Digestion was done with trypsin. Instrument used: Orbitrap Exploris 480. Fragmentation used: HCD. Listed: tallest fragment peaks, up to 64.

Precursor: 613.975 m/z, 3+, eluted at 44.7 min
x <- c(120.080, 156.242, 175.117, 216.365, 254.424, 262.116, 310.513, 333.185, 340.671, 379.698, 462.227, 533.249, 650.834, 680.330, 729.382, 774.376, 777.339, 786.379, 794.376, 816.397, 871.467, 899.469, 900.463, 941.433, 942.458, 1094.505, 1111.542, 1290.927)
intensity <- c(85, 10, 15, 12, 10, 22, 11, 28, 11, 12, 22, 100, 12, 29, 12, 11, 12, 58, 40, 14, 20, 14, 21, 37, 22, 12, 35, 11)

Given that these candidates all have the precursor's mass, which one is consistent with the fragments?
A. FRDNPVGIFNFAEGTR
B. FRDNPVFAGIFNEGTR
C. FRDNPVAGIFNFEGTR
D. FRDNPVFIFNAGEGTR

A.

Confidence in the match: 0.99
Marked peaks: 120.080 -> immonium F, 175.117 -> y1, 262.116 -> int(FN), 333.185 -> y3, 340.671 -> y6++, 462.227 -> y4, 533.249 -> b4, 680.330 -> y6, 774.376 -> b14-NH3++, 777.339 -> y7-NH3, 786.379 -> b7, 794.376 -> y7, 871.467 -> a8, 899.469 -> b8, 941.433 -> y8, 1094.505 -> y10-NH3, 1111.542 -> y10